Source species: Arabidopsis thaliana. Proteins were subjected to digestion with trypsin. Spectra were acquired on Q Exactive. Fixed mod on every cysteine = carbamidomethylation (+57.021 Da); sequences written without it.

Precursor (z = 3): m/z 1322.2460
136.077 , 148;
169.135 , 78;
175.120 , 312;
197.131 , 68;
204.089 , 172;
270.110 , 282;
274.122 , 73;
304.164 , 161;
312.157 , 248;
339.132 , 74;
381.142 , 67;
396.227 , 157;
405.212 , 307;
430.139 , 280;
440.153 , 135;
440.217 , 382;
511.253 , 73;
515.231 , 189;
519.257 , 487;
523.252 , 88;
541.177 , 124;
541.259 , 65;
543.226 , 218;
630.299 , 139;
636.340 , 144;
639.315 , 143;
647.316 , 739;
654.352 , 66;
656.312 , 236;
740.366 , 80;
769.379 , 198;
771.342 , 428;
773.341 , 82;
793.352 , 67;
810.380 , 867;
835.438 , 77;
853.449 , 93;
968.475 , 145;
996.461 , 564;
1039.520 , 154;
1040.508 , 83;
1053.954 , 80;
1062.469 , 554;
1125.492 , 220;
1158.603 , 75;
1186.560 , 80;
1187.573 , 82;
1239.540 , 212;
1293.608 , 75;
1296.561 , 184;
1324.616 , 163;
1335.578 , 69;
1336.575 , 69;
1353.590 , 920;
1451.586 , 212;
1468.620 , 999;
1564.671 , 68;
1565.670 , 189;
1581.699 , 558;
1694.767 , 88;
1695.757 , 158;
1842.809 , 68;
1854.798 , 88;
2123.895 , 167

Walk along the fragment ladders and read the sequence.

Precursor record: m/z 1322.2460 | charge 3+ | neutral mass 3963.716 Da.

y series, read from the C-terminus, beginning at water plus a proton (19.018):
y1 175.120: +156.102 = R
y2 304.164: +129.044 = E
y3 405.212: +101.048 = T
y4 519.257: +114.045 = N
y5 647.316: +128.059 = Q
y6 810.380: +163.064 = Y
y7 996.461: +186.081 = W
y8 1125.492: +129.031 = E
y9 1239.540: +114.048 = N
y10 1296.561: +57.021 = G
y11 1353.590: +57.029 = G
y12 1468.620: +115.030 = D
y13 1581.699: +113.079 = L/I
y14 1694.767: +113.068 = L/I
y15 1854.798: +160.031 = C(+57.02)
y 2123.895: +269.097 = an unread stretch
Taking the last y ion from MH+ leaves 1840.83 = an unread stretch

b series | from N-terminus | start H+ (1.007):
b 396.227: +395.220 = an unread stretch
b 511.253: +115.026 = D
b 639.315: +128.062 = Q
b 740.366: +101.051 = T
b 853.449: +113.083 = L/I
b 968.475: +115.026 = D
b 1039.520: +71.045 = A

The complement of y 2123.895 lies 802.32 from b 1039.520: an unread stretch

The steps fix [395.220 Da]DQTLDA[802.32 Da][269.097 Da]CLLDGGNEWYQNTER, where a mass stands for residues that they leave open. Each L may be isoleucine.

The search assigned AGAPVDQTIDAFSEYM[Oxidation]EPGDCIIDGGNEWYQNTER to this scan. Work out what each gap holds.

395.220 Da is AGAPV, whose residues add up to 395.217.
802.32 Da is FSEYM[Oxidation]E, whose residues add up to 802.284.
269.097 Da is PGD, whose residues add up to 269.101.
Total: 3963.684 Da calculated, 3963.716 Da from the precursor.

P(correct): 99%
What each peak is: imm(Y) (136.077) | internal-PV-CO (169.135) | y1 (175.120) | internal-PV (197.131) | internal-PGD (270.110) | internal-CI (274.122) | y2 (304.164) | internal-PVD (312.157) | b5 (396.227) | y3 (405.212) | internal-PGDC (430.139) | internal-EYM[Oxidation] (440.153) | internal-PVDQ (440.217) | b6 (511.253) | y4 (519.257) | internal-PGDCI (543.226) | y5-NH3 (630.299) | b7 (639.315) | y5 (647.316) | internal-PVDQTI (654.352) | internal-PGDCII (656.312) | b8 (740.366) | y6-NH3 (793.352) | y6 (810.380) | b9-H2O (835.438) | b9 (853.449) | b10 (968.475) | y7 (996.461) | b11 (1039.520) | y18-NH3^2 (1053.954) | y18^2 (1062.469) | y8 (1125.492) | y9 (1239.540) | y10 (1296.561) | y11-H2O (1335.578) | y11-NH3 (1336.575) | y11 (1353.590) | y12-NH3 (1451.586) | y12 (1468.620) | y13-NH3 (1564.671) | y13 (1581.699) | y14 (1694.767) | b16-NH3 (1695.757) | y15 (1854.798) | y18 (2123.895)